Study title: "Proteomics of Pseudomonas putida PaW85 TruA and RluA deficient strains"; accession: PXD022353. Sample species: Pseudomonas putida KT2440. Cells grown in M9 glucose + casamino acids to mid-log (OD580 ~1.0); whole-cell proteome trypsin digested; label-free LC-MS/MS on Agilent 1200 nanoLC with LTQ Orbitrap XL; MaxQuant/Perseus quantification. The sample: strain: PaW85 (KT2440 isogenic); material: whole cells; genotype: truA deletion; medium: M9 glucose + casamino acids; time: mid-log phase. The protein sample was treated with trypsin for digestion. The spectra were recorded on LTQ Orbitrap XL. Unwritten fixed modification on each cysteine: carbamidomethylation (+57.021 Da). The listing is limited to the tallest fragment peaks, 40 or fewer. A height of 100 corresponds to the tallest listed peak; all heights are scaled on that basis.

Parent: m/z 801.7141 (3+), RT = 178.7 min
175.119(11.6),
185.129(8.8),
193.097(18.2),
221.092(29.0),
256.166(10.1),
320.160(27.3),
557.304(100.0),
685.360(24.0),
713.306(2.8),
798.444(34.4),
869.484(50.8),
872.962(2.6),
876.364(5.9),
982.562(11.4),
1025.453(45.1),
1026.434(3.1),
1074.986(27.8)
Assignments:
ion	m/z
y1	175.119
int. AL	185.129
a2	193.097
b2	221.092
int. ALA	256.166
b3	320.160
y5	557.304
y6	685.360
y7	798.444
y8	869.484
y9	982.562
Candidate: GYVMTDDYAGYNALALQPGVER
Assignment confidence: 0.90
Close rivals: nothing close
PTMs: none | Share of listed intensity explained: 79% | Precursor neutral mass: 2402.120 Da